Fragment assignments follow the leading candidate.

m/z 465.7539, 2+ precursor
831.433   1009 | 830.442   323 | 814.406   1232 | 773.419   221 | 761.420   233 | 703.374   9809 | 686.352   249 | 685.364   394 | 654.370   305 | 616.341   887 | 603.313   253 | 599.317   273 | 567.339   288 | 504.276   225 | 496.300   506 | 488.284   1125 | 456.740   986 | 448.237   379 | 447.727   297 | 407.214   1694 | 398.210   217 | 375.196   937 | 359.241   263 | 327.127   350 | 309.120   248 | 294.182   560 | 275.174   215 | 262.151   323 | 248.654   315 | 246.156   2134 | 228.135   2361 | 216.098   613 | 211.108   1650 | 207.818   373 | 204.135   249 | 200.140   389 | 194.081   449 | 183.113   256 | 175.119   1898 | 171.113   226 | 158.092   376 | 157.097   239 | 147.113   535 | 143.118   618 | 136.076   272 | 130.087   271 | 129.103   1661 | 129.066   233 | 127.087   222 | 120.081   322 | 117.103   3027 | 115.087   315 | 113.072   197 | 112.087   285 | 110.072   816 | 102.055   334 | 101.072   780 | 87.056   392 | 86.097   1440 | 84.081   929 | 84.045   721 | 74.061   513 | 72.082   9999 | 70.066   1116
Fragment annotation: {"immonium V": 72.082, "immonium E-H2O": 84.045, "immonium L/I": 86.097, "immonium Q": 101.072, "immonium E": 102.055, "immonium R-NH3": 112.087, "y1-NH3": 158.092, "y1": 175.119, "a2": 200.140, "b2-NH3": 211.108, "internal QS": 216.098, "b2": 228.135, "y2": 246.156, "y3": 375.196, "y7-H2O++": 407.214, "y4": 488.284, "y5-NH3": 599.317, "y5": 616.341, "y6-NH3": 686.352, "y6": 703.374, "y7-NH3": 814.406, "y7": 831.433}
Proposed peptide: VQSQLEAR
Posterior probability: 0.99
Modifications: none
Molecular formula: C38H67N13O14
Monoisotopic mass: 929.4930 Da
Precursor error: +0.2 ppm
Matched intensity: 67%
Bonds covered: 7 of 7
Observed mass: 929.493 Da

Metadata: In terms of species, the sample is from Burkholderia sp. H5.7(2011). Sample details: strain: SRS-46; genome: SAMN08567954; material: cells; treatment: untreated (no uranium); dose: 0 µM uranium; time: 1 day; medium: 4 M medium with 0.04% yeast extract. The digestion used trypsin. Acquisition was done on Q Exactive.